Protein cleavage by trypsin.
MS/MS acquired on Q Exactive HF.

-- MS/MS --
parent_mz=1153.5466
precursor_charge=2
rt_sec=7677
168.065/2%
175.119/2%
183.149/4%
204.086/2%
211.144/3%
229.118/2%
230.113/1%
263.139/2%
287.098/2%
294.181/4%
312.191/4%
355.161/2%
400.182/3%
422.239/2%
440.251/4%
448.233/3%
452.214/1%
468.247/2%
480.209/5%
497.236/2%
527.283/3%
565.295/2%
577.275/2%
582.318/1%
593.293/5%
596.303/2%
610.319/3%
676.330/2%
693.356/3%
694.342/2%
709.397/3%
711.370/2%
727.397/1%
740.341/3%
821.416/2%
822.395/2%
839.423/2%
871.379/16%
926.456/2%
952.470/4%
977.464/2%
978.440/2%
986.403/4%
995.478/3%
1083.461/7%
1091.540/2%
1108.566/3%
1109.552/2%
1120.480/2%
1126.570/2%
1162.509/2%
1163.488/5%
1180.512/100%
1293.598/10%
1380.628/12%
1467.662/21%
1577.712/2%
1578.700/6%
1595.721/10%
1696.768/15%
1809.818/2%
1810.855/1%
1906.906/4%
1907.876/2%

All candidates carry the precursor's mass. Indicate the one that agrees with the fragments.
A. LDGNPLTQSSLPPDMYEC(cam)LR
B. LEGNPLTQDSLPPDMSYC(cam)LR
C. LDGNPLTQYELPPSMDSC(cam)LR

LDGNPLTQSSLPPDMYEC(cam)LR (A).

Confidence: 99%
Ions assigned: 175.119 [y1], 183.149 [int(PL-CO)], 211.144 [int(PL)], 229.118 [b2], 230.113 [int(TQ)], 287.098 [int(DGN)], 294.181 [int(PLT-H2O)], 312.191 [int(PLT)], 400.182 [b4], 440.251 [int(PLTQ)], 448.233 [y3], 480.209 [b5-NH3], 497.236 [b5], 527.283 [int(PLTQS)], 577.275 [y4], 593.293 [b6-NH3], 610.319 [b6], 693.356 [b7-H2O], 694.342 [b7-NH3], 711.370 [b7], 740.341 [y5], 821.416 [b8-H2O], 822.395 [b8-NH3], 839.423 [b8], 871.379 [y6], 926.456 [b9], 986.403 [y7], 995.478 [b10-H2O], 1083.461 [y8], 1108.566 [b11-H2O], 1109.552 [b11-NH3], 1126.570 [b11], 1162.509 [y9-H2O], 1163.488 [y9-NH3], 1180.512 [y9], 1293.598 [y10], 1380.628 [y11], 1467.662 [y12], 1577.712 [y13-H2O], 1578.700 [y13-NH3], 1595.721 [y13], 1696.768 [y14], 1906.906 [y16]